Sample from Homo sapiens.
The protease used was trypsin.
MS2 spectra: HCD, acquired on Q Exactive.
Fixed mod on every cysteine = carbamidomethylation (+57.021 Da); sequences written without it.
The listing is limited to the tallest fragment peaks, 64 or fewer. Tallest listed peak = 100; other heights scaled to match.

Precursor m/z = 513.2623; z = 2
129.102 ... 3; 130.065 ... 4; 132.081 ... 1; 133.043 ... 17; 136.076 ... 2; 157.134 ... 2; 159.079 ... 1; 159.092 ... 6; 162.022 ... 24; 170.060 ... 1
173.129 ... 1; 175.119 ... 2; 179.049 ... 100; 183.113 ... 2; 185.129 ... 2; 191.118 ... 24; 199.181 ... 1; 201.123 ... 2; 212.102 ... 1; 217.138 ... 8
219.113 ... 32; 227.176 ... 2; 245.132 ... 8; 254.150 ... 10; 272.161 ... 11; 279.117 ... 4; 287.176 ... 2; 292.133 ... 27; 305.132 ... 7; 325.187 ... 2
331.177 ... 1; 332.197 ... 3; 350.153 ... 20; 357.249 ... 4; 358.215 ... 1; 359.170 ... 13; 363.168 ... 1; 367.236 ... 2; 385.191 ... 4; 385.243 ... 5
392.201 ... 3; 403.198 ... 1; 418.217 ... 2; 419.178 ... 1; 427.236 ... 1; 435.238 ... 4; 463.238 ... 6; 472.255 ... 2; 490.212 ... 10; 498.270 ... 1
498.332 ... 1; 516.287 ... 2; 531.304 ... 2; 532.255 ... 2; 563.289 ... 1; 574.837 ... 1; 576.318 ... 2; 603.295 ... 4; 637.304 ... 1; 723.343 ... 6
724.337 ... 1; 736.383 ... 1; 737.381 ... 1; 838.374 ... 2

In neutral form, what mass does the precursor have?
Result 1024.510 Da; calc: (m/z − 1.00728) × 2.

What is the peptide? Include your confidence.
AFMILSALC (99%)

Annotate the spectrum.
| m/z | ion |
|---|---|
| 179.049 | y1 |
| 292.133 | y2 |
| 363.168 | y3 |
| 563.289 | y5 |
| 219.113 | b2 |
| 350.153 | b3 |
| 463.238 | b4 |
| 576.318 | b5 |
| 191.118 | a2 |
| 157.134 | AL-CO internal |
| 173.129 | LS-CO internal |
| 183.113 | LS-H2O internal |
| 185.129 | AL internal |
| 199.181 | IL-CO internal |
| 201.123 | LS internal |
| 217.138 | MI-CO internal |
| 227.176 | IL internal |
| 245.132 | MI internal |
| 254.150 | LSA-H2O internal |
| 272.161 | LSA internal |
| 279.117 | FM internal |
| 358.215 | MIL internal |
| 385.243 | ILSA internal |
| 392.201 | FMI internal |
| 133.043 | immonium C(cam) |

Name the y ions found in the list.
y1, y2, y3 and y5.

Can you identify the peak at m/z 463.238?
m/z 463.238 is identified as b4, representing the first 4 residues (AFMI), charge 1+.

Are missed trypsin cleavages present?
No.

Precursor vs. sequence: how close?
Compared with the calculated m/z (513.2616), the error amounts to +1.4 ppm.